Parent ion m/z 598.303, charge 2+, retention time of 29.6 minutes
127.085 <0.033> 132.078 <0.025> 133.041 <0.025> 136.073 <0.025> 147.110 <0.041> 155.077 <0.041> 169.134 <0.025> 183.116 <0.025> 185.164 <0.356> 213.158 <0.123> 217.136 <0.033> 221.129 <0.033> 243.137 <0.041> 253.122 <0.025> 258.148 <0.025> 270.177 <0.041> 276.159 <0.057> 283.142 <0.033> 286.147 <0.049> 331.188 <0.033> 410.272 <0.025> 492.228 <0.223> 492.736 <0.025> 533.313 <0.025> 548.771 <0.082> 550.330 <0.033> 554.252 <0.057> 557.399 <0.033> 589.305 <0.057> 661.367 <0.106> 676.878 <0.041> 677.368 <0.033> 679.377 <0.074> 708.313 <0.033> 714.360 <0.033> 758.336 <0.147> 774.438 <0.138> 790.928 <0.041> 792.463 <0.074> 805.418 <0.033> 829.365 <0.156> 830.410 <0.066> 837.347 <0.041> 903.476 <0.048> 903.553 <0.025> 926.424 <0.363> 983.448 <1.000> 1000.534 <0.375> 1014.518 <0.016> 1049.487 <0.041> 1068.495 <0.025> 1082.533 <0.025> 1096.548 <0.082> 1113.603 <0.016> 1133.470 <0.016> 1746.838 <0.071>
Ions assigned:
147.110: y1 +K
276.159: y2 +E
554.252: y4 +YD
758.336: y6 +GF
829.365: y7 +A
926.424: y8 +P
983.448: y9 +G
492.228: y9^2+
1096.548: y10 +L
548.771: y10^2+
213.158: b2 +VL
270.177: b3 +G
805.418: b8
1049.487: b10 +DE
258.148: y2-H2O
185.164: a2
589.305: precursor-H2O^2+
283.142: int(GPAG)
136.073: imm Y
Call: VLGPAGFYDEK
Reliability: secure
Mods: none; Calculated monoisotopic mass: 1194.5921 Da; Intensity explained: 62%; Bond coverage: 9 of 10; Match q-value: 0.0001; From protein: Heparanase-like protein (CEY00_Acc31481, A0A2R6PBL8); Position in protein: 238-248; Protein's organism: Actinidia chinensis
Likely also present: EVKPPQIPEDLNTAIK/3 at m/z 598.00, with b6 679.377, y7 774.438, b7 792.463, y8 903.476, y9 1000.534

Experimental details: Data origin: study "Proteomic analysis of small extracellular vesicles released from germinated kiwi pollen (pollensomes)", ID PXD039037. Species of origin: Actinidia chinensis. Protein cleavage by trypsin. The mass spectrometer was TripleTOF 6600.